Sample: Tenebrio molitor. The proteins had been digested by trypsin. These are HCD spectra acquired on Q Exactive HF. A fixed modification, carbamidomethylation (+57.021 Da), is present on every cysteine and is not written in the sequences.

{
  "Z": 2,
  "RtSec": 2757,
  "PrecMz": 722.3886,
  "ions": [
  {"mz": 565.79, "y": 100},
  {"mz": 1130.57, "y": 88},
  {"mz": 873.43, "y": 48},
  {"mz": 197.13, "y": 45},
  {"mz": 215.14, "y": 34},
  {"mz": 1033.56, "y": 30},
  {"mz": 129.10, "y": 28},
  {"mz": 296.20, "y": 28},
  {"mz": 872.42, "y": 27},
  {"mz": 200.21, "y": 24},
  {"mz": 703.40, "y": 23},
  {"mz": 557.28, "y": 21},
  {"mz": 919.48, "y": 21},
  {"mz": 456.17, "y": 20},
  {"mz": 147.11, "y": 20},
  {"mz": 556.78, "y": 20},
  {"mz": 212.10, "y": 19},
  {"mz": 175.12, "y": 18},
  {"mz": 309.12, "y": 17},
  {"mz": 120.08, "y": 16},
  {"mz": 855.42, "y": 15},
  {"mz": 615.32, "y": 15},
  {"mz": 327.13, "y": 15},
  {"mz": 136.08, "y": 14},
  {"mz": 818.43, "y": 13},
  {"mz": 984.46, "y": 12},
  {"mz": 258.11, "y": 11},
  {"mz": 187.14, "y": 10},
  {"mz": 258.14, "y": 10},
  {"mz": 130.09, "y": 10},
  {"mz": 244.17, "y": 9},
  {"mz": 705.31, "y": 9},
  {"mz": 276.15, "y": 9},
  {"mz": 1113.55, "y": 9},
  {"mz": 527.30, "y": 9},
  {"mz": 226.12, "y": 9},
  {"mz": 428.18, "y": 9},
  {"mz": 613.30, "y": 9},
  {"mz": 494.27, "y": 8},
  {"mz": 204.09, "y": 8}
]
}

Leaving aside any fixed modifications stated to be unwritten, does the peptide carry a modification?
None to report.

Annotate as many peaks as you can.
y1 +K: 147.11
y2 +E: 276.15
y6: 703.40
y7 +D: 818.43
y8 +T: 919.48
y10 +PN: 1130.57
y10++: 565.79
y11++ +V: 615.32
b2 +LT: 215.14
y1-H2O: 129.10
y1-NH3: 130.09
y2-H2O: 258.14
y10-NH3: 1113.55
y10-H2O++: 556.78
y10-NH3++: 557.28
b2-H2O: 197.13
b3-H2O: 296.20
a2: 187.14
internal-PN: 212.10
internal-PNTD: 428.18
internal-PNTDGK: 613.30

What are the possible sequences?
- LTVPNTDGKLEEK	99%

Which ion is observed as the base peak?
The ion observed at m/z 565.79 is y10++. It represents the last 10 residues (PNTDGKLEEK), charge 2+.

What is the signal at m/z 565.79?
mz=565.79; ion=y10++; description=the last 10 residues (PNTDGKLEEK), charge 2+

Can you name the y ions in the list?
y1, y2, y6, y7, y8, y10 and y11.

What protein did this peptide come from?
Sex-regulated protein janus-A (GEV33_008263, A0A8J6HHM9), residues 27 to 39.